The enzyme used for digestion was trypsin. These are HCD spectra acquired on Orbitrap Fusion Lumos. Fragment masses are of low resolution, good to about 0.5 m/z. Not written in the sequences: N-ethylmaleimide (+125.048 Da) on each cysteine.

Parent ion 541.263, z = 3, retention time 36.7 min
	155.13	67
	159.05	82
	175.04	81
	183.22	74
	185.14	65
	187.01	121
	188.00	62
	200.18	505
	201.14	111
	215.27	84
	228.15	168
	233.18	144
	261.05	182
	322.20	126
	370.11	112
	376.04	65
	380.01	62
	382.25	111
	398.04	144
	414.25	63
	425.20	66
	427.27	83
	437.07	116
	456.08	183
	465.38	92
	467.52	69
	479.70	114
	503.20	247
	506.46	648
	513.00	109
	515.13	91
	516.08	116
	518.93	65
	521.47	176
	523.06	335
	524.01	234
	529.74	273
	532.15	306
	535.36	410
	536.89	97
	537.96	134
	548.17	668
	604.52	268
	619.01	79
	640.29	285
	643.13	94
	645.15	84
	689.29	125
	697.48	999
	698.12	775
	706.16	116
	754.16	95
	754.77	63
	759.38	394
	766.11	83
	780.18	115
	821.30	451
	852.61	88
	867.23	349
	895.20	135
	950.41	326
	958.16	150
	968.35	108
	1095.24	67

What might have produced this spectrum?
1. NLDAIHDTVHEMAR - 99%

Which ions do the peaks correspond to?
698.12  y12++
548.17  y9++
506.46  y4+
200.18  a2+
535.36  precursor-H2O+++
640.29  y11++
228.15  b2+
322.20  y5++
479.70  y8++
643.13  y5+
175.04  y1+
414.25  b4+
754.77  y13++

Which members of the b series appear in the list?
b2 and b4.

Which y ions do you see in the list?
y1, y4, y5, y8, y9, y11, y12 and y13.